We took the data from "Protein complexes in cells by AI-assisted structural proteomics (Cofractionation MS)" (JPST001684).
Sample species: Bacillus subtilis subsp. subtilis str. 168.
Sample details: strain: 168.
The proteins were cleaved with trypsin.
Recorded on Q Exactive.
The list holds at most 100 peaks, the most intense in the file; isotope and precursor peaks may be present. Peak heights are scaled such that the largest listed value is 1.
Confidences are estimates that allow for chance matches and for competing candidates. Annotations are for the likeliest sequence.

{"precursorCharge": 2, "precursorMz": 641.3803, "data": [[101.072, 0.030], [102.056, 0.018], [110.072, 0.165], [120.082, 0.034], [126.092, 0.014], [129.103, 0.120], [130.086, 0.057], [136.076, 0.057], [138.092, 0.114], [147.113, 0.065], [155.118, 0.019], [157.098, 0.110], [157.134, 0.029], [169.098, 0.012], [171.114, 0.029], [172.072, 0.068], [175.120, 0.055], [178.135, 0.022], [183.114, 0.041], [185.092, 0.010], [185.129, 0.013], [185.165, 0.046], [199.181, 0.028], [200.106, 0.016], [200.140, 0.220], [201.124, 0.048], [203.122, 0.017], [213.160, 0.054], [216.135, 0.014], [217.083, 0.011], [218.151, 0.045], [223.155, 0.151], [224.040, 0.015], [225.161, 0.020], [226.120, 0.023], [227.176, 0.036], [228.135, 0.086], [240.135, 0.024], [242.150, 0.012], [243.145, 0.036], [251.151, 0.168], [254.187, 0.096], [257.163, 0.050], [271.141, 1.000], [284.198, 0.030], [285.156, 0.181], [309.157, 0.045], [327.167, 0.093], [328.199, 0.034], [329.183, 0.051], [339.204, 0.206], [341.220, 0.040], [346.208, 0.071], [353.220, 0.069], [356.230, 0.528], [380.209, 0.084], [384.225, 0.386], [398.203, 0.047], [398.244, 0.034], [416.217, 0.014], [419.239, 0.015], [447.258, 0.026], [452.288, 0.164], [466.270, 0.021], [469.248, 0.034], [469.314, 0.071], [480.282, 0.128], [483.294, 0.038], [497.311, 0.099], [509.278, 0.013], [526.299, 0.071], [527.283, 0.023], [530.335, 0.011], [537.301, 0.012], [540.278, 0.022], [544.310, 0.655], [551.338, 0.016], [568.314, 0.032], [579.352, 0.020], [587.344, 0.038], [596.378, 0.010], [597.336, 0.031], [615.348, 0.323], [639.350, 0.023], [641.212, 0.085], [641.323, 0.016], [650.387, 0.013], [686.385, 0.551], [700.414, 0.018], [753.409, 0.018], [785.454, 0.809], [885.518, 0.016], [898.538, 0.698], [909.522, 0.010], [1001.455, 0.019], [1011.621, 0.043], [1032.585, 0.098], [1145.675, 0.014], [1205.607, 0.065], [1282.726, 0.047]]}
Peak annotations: 101.072 -> Imm-Q, 129.103 -> a2, 130.086 -> y1-NH3, 147.113 -> y1, 157.098 -> b2, 169.098 -> int. AP, 171.114 -> int. VA, 172.072 -> int. GN, 185.165 -> int. IV-CO, 199.181 -> int. II-CO, 200.140 -> y2-H2O, 201.124 -> y2-NH3, 213.160 -> int. IV, 218.151 -> y2, 227.176 -> int. II, 228.135 -> int. NI, 240.135 -> int. AAP, 242.150 -> int. VAA, 243.145 -> a3, 271.141 -> b3, 284.198 -> int. IVA, 285.156 -> int. GNI, 309.157 -> int. PTQ-H2O, 327.167 -> int. PTQ, 328.199 -> y3-H2O, 329.183 -> y3-NH3, 339.204 -> int. VAAP, 341.220 -> int. NII, 346.208 -> y3, 356.230 -> a4, 384.225 -> b4, 398.203 -> int. APTQ, 398.244 -> int. GNII, 447.258 -> y4, 469.314 -> a5, 480.282 -> b5-NH3, 497.311 -> b5, 526.299 -> y5-H2O, 527.283 -> y5-NH3, 544.310 -> y5, 579.352 -> b6-NH3, 596.378 -> b6, 597.336 -> y6-H2O, 615.348 -> y6, 650.387 -> b7-NH3, 686.385 -> y7, 785.454 -> y8, 898.538 -> y9, 1011.621 -> y10
Best hit: VGNIIVAAPTQAK
Confidence: 99%
Modified residues: none
Chemical formula: C57H100N16O17
Monoisotopic mass: 1280.7452 Da
Precursor mass error: +0.6 ppm
Matched intensity: 77%
Bonds covered: 11 of 12
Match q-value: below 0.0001
Species: Bacillus subtilis
Neutral mass: 1280.746 Da